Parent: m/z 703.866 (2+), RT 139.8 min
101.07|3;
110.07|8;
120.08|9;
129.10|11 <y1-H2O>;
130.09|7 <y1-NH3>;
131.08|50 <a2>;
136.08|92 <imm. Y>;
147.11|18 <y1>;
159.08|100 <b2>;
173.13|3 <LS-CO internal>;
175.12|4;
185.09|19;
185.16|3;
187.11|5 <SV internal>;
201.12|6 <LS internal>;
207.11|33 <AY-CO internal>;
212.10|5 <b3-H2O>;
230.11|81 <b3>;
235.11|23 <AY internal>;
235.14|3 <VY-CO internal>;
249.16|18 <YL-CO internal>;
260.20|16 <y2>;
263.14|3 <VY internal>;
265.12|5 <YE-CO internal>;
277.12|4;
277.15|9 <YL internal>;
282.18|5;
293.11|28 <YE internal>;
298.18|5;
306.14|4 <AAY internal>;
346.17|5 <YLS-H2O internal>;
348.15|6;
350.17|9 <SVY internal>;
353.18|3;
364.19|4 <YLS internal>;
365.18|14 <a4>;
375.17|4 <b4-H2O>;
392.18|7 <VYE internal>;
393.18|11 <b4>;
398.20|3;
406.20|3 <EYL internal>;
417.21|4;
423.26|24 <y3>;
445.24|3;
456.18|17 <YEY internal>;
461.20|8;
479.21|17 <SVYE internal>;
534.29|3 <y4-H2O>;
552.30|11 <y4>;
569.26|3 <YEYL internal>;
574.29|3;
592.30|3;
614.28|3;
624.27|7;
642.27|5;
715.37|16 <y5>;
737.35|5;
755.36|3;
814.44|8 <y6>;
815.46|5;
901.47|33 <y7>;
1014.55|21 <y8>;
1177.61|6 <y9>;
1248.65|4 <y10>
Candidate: SAAYLSVYEYLK
Conf.: almost certain
Modifications: none
Molecular formula: C67H99N13O20
Calculated mass: 1405.7129 Da
Explained intensity: 86%
From protein: Protein dif-1 (dif-1, Q27257)
Organism: Caenorhabditis elegans
Neutral mass: 1405.717 Da
Order not fixed by the main ion series: S1-A2

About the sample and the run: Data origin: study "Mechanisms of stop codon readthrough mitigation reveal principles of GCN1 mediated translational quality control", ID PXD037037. Organisms in this study: Caenorhabditis elegans and Homo sapiens. Proteins were digested with trypsin. The fragmentation method was HCD, and the measurements were made on Q Exactive HF.